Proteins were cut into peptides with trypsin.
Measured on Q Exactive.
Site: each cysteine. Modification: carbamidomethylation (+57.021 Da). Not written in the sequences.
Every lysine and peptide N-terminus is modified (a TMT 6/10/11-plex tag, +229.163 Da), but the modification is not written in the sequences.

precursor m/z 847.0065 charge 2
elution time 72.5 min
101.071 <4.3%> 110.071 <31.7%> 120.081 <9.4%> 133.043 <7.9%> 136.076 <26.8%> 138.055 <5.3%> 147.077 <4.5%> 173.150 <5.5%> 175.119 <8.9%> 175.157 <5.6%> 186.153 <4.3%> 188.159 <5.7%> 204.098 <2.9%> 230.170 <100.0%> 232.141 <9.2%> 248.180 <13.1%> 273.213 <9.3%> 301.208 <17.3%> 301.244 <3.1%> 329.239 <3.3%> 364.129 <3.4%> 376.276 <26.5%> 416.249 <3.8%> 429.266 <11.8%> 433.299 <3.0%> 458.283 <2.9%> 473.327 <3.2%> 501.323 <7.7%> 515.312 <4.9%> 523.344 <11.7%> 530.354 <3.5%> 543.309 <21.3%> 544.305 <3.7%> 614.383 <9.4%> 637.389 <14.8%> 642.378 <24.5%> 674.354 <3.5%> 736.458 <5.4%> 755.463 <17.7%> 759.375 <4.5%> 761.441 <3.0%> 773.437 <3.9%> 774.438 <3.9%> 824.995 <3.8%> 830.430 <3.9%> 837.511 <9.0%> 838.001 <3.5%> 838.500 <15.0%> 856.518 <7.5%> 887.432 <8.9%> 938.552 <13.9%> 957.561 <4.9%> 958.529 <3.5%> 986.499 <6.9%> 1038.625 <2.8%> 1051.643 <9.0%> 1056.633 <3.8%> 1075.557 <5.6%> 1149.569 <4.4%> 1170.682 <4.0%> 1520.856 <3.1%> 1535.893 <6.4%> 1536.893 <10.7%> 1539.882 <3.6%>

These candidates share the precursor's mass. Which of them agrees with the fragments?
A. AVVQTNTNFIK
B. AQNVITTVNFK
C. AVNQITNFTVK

B: AQNVITTVNFK.

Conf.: very strong, 99%
What each peak is: 101.07 -> imm(Q), 120.08 -> imm(F), 230.17 -> intact tag, 273.21 -> a1, 301.21 -> b1, 376.28 -> y1, 429.27 -> b2, 515.31 -> a3, 523.34 -> y2, 543.31 -> b3, 614.38 -> a4, 637.39 -> y3, 642.38 -> b4, 736.46 -> y4, 755.46 -> b5, 837.51 -> y5, 838.00 -> p-H2O²⁺, 838.50 -> p-NH3²⁺, 856.52 -> b6, 938.55 -> y6, 957.56 -> b7, 1038.63 -> b8-H2O, 1051.64 -> y7, 1056.63 -> b8, 1170.68 -> b9